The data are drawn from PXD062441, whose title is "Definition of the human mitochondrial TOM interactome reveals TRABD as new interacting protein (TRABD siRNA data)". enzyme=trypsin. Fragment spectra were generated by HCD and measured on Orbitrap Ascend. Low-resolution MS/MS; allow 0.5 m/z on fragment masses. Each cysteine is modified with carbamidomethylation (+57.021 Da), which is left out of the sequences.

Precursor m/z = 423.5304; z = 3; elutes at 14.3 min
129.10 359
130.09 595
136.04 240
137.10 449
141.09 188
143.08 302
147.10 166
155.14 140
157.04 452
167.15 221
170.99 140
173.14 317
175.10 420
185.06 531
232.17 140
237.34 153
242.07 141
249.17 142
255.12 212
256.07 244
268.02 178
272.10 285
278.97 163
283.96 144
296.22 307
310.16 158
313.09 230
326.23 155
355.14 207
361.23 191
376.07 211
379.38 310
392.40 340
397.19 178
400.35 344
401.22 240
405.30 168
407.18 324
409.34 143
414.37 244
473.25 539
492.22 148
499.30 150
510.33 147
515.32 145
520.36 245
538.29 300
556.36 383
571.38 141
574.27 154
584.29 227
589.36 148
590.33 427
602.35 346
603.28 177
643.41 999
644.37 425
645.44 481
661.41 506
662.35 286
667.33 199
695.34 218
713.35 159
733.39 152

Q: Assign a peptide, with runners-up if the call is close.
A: ER(+10.01)ELEECQR(+10.01) (very high, 99%)

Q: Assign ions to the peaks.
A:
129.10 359 ?
130.09 595 ?
136.04 240 ?
137.10 449 ?
141.09 188 ?
143.08 302 ?
147.10 166 ?
155.14 140 ?
157.04 452 ?
167.15 221 y1-H2O+
170.99 140 ?
173.14 317 ?
175.10 420 ?
185.06 531 y1+
232.17 140 ?
237.34 153 y3++
242.07 141 ?
249.17 142 ?
255.12 212 ?
256.07 244 ?
268.02 178 ?
272.10 285 ?
278.97 163 ?
283.96 144 ?
296.22 307 b2+
310.16 158 ?
313.09 230 y2+
326.23 155 ?
355.14 207 ?
361.23 191 ?
376.07 211 ?
379.38 310 ?
392.40 340 ?
397.19 178 a3+
400.35 344 ?
401.22 240 ?
405.30 168 ?
407.18 324 b3-H2O+
409.34 143 ?
414.37 244 ?
473.25 539 y3+
492.22 148 ?
499.30 150 ?
510.33 147 ?
515.32 145 ?
520.36 245 ?
538.29 300 b4+
556.36 383 ?
571.38 141 ?
574.27 154 ?
584.29 227 ?
589.36 148 ?
590.33 427 ?
602.35 346 y4+
603.28 177 y4+ iso1
643.41 999 ?
644.37 425 ?
645.44 481 ?
661.41 506 ?
662.35 286 ?
667.33 199 b5+
695.34 218 ?
713.35 159 ?
733.39 152 ?

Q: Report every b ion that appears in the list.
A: b2, b4 and b5.

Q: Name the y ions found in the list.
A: y1, y2, y3 and y4.

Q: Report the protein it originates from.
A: E3 ubiquitin-protein ligase CHIP (STUB1, Q9UNE7), residues 174 to 182.

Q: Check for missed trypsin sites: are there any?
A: No.